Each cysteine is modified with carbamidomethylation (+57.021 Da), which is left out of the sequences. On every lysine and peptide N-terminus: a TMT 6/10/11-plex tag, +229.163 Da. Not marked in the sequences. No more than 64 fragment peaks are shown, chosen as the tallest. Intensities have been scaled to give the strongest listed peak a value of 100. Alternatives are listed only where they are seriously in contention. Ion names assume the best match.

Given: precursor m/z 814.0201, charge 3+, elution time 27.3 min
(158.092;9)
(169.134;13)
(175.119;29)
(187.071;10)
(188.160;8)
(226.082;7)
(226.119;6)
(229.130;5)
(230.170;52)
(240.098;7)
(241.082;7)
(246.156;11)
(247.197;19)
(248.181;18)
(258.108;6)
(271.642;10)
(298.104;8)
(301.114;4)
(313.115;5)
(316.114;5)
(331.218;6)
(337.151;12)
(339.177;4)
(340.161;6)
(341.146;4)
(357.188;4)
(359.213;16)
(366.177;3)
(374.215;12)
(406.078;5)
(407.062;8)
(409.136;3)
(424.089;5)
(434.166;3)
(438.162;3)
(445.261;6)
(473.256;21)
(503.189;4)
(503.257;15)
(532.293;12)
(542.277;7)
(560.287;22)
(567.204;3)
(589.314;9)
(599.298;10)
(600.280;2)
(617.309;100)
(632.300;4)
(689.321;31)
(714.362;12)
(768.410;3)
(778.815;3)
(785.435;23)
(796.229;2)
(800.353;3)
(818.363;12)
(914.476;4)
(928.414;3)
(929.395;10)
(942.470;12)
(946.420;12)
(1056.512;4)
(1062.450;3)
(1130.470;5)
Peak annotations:
ion	m/z
y1	175.12
y2	246.16
y3	374.22
y4	503.26
y5	632.30
y6	689.32
y7	818.36
y8	946.42
b1	359.21
b2	473.26
b3	560.29
b4	617.31
b5	714.36
b7	942.47
b8	1056.51
y1-NH3	158.09
y2-NH3	229.13
y3-NH3	357.19
y7-H2O	800.35
y8-H2O	928.41
y8-NH3	929.40
y10-H3PO4	1130.47
b3-H2O	542.28
b4-H2O	599.30
b4-NH3	600.28
a1	331.22
a2	445.26
a3	532.29
a4	589.31
a7	914.48
int(EG)	187.07
int(QE-H2O)	240.10
int(QE)	258.11
int(EGE-H2O)	298.10
int(ENG)	301.11
int(EGE)	316.11
whole tag	230.17
Candidate: ENSGPVENGVS(ph)DQEGEEQAR
Probability correct: 0.99
Modifications: phosphorylation on S11
Theoretical neutral mass: 2439.0390 Da
Mass error: -0.2 ppm
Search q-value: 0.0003
Protein: Gem-associated protein 5 (GEMIN5, Q8TEQ6)
Residues: 768-787
Observed mass: 2439.038 Da

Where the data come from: The specimen is from Homo sapiens. Experimental condition: strain: SGBS; material: preadipocyte cells; extract: TiO2-enriched phosphopeptides; multiplexed conditions: control and GPR146 knockdown, 3 replicates each. Peptides were generated by digestion with trypsin. Which instrument and fragmentation? Orbitrap Fusion Lumos and HCD.